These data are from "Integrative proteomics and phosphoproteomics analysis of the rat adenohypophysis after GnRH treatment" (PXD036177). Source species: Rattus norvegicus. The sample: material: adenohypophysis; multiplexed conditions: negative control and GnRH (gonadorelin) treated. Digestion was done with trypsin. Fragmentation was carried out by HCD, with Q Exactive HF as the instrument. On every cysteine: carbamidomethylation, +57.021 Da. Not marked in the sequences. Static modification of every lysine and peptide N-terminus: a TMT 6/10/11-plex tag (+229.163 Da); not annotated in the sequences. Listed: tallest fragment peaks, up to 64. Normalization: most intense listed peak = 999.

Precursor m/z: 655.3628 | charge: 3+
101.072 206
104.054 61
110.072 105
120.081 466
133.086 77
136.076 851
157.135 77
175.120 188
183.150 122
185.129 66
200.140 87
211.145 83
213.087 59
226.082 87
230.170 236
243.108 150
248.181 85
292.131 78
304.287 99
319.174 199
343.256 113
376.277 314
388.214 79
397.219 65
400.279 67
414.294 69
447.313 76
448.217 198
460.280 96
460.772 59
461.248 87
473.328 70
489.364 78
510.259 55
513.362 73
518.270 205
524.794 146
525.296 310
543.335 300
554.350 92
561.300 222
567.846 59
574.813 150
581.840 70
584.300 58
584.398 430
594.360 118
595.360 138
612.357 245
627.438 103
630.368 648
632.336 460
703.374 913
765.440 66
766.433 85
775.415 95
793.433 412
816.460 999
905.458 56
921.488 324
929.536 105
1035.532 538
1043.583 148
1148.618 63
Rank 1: IAESYQNILAAIEGSR, 99%
Chemical formula: C83[13C]4H143N22[15N]O28 | Share of listed intensity explained: 64% | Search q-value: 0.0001 | Source protein: Exostosin-1 (Ext1, G3V901) | Order taken from the database: G14-S15
What each peak is: 101.072 imm(Q), 136.076 imm(Y), 157.135 internal LA-CO, 175.120 y(1)+, 185.129 internal LA, 230.170 intact tag, 243.108 internal QN, 292.131 internal YQ, 319.174 y(3)+, 343.256 b(1)+, 414.294 b(2)+, 448.217 y(4)+, 543.335 b(3)+, 561.300 y(5)+, 612.357 b(4)-H2O+, 630.368 b(4)+, 632.336 y(6)+, 703.374 y(7)+, 765.440 a(5)+, 775.415 b(5)-H2O+, 793.433 b(5)+, 816.460 y(8)+, 921.488 b(6)+, 929.536 y(9)+, 1035.532 b(7)+, 1043.583 y(10)+, 1148.618 b(8)+